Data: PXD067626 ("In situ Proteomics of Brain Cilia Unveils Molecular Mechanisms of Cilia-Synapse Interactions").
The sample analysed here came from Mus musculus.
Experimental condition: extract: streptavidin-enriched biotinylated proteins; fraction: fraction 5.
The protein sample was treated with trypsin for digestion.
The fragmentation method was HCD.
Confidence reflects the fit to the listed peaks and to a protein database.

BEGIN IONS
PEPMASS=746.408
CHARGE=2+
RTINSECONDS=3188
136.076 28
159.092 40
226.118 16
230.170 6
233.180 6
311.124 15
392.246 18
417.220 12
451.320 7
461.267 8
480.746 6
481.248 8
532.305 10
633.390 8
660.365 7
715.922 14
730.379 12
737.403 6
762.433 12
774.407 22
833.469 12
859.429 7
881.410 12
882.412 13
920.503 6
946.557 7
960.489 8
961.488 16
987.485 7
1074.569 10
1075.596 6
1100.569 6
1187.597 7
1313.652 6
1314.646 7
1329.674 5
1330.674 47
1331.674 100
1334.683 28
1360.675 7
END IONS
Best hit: [TMTpro]-SLQEALENAGR
Est. probability: 99%
Also possible: none in contention
Monoisotopic mass: 1490.8014 Da | Cleavages seen: 7 of 10 | Order not fixed by the main ion series: N8-R11
Interpreted peaks: {"y4+": 417.220, "y7+": 730.379, "y8+": 859.429, "y9+": 987.485, "y10+": 1100.569, "b1+": 392.246, "b3+": 633.390, "b4+": 762.433, "b5+": 833.469, "b6+": 946.557, "b7+": 1075.596, "precursor-H2O++": 737.403}